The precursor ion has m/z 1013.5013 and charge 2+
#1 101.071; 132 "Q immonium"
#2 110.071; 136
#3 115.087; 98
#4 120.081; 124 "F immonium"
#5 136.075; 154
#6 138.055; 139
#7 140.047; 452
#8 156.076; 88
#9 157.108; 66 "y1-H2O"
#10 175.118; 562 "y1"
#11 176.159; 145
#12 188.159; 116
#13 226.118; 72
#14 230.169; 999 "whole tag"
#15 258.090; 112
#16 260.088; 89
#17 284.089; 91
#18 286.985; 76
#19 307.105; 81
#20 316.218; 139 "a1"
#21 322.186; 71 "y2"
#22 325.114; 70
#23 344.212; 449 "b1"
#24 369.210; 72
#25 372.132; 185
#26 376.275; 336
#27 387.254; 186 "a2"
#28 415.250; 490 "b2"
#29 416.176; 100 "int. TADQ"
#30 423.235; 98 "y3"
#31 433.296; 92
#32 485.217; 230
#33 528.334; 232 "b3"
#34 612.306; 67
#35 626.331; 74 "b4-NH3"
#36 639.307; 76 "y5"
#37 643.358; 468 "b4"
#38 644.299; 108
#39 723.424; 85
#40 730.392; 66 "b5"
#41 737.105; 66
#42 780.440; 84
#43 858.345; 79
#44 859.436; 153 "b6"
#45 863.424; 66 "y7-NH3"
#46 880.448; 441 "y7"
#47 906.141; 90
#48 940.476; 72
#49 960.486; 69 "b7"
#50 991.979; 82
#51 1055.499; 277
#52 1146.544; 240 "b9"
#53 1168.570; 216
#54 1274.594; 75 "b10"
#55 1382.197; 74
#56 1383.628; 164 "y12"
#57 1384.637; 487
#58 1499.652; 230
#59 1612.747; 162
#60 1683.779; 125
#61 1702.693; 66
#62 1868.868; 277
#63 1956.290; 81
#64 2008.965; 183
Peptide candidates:
1. (+229.16)-NAIN(+0.98)SETADQLSETFR | almost certain
PTMs: a TMT 6/10/11-plex tag on the N-terminus and deamidation on N4 | Molecular formula: C82[13C]4H137N22[15N]O33 | Calculated monoisotopic mass: 2024.9854 Da | Precursor error: +1.3 ppm

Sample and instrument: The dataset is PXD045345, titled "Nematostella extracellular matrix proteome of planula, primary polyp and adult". Taxon: Nematostella vectensis. Sample details: material: decellularized mesoglea (extracellular matrix). For digestion, trypsin was used. Acquisition instrument: Q Exactive.